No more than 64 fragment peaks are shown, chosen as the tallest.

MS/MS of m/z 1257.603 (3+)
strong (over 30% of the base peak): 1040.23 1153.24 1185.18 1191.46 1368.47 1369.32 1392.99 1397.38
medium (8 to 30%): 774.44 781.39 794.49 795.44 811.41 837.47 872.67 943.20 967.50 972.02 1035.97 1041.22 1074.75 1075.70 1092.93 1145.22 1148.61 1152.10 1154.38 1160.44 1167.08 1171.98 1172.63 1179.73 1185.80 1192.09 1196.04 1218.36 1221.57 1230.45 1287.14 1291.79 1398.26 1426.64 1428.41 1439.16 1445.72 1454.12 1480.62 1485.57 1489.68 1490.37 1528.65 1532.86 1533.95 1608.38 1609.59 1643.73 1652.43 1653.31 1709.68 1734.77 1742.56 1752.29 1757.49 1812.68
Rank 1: SLGPNSC[Carbamidomethyl]SANGPGLYLIHGPNLYC[Trioxidation]YSDVEKLNAAK (long shot)
Measured neutral mass: 3769.787 Da
Marked peaks:
mz,ion
872.67,y8
1035.97,y18^2+
1074.75,y10
1148.61,y20^2+
1185.18,b33^3+ or y33-H2O^3+
1192.09,b23^2+
1230.45,y21^2+
1287.14,y22^2+
1528.65,y28^2+
1608.38,y29^2+
1757.49,y32^2+

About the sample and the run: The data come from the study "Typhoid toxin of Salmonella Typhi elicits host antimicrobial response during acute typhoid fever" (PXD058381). Sample source (organism): Homo sapiens. Recorded for this sample: material: blood plasma, immunodepleted of 14 abundant proteins. The digest was prepared with trypsin. Instrument: LTQ Orbitrap Elite (fragmentation by CID). The fragment scans are low resolution (about ±0.5 m/z).